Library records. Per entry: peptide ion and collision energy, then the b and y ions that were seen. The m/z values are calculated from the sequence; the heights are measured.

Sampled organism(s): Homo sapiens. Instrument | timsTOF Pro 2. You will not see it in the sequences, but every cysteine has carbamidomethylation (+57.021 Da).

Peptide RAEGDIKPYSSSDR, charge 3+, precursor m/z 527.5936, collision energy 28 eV
(811.36, 100%) = y7
(642.32, 86%) = b6
(529.24, 77%) = b5
(770.42, 70%) = b7
(714.31, 47%) = y6
(551.24, 42%) = y5
(406.18, 30%) = y7²⁺
(703.83, 27%) = b13²⁺
(464.21, 21%) = y4
(385.71, 20%) = b7²⁺
(526.77, 18%) = y9²⁺
(470.23, 15%) = y8²⁺
(602.80, 15%) = b11²⁺
(377.18, 12%) = y3
(357.19, 12%) = b3
(414.21, 10%) = b4
(939.45, 8%) = y8
(515.77, 8%) = b9²⁺

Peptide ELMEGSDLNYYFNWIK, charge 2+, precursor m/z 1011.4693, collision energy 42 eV
(647.27, 100%) = b6
(243.13, 90%) = b2
(374.17, 76%) = b3
(1375.67, 73%) = y10
(762.30, 65%) = b7
(560.24, 63%) = b5
(260.20, 61%) = y2
(1152.49, 60%) = b10
(707.39, 58%) = y5
(560.32, 55%) = y4
(503.22, 53%) = b4
(446.28, 49%) = y3
(875.38, 49%) = b8
(1033.51, 48%) = y7
(1519.72, 29%) = y12
(1462.70, 25%) = y11
(1462.62, 24%) = b12
(870.45, 22%) = y6
(1648.76, 22%) = y13
(1147.56, 21%) = y8
(989.42, 11%) = b9

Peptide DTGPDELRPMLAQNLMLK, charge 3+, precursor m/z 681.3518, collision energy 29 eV
(913.49, 100%) = y16²⁺
(579.82, 99%) = y10²⁺
(217.08, 87%) = b2
(884.98, 78%) = y15²⁺
(714.41, 74%) = y12²⁺
(778.94, 60%) = y13²⁺
(836.45, 60%) = y14²⁺
(657.87, 58%) = y11²⁺
(826.41, 58%) = b15²⁺
(613.30, 49%) = b11²⁺
(884.41, 47%) = b8
(391.24, 44%) = y3
(817.46, 42%) = y7
(930.54, 42%) = y8
(1158.64, 37%) = y10
(1061.58, 35%) = y9
(746.42, 32%) = y6
(274.10, 27%) = b3

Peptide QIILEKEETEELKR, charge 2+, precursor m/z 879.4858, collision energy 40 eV
(674.38, 100%) = y5
(904.47, 96%) = y7
(355.23, 72%) = b3
(1161.61, 72%) = y9
(597.36, 68%) = b5
(775.43, 63%) = y6
(725.46, 46%) = b6
(468.32, 44%) = b4
(1033.52, 41%) = y8
(1403.74, 37%) = y11
(983.54, 34%) = b8
(1455.76, 32%) = b12
(416.30, 18%) = y3
(1290.65, 16%) = y10
(854.50, 15%) = b7
(1084.59, 15%) = b9

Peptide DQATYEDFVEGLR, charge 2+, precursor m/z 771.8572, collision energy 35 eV
(1127.54, 100%) = y9
(964.47, 83%) = y8
(315.13, 67%) = b3
(345.22, 64%) = y3
(244.09, 54%) = b2
(720.40, 53%) = y6
(474.27, 50%) = y4
(1228.58, 49%) = y10
(573.34, 46%) = y5
(579.24, 45%) = b5
(416.18, 42%) = b4
(1299.62, 41%) = y11
(835.43, 38%) = y7
(1198.49, 29%) = b10
(288.20, 27%) = y2
(708.28, 21%) = b6
(1069.45, 19%) = b9
(1368.60, 19%) = b12
(970.38, 13%) = b8
(823.31, 4%) = b7

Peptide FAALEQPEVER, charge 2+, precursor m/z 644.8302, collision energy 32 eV
(629.33, 100%) = y5
(886.43, 73%) = y7
(757.38, 42%) = y6
(757.39, 38%) = b7
(886.43, 27%) = b8
(999.51, 27%) = y8
(290.15, 25%) = b3
(1070.55, 23%) = y9
(532.28, 21%) = b5
(403.23, 16%) = b4
(660.34, 11%) = b6
(403.23, 8%) = y3
(532.27, 8%) = y4
(219.11, 6%) = b2
(304.16, 6%) = y2
(1114.54, 3%) = b10
(985.50, 3%) = b9
(1141.58, 2%) = y10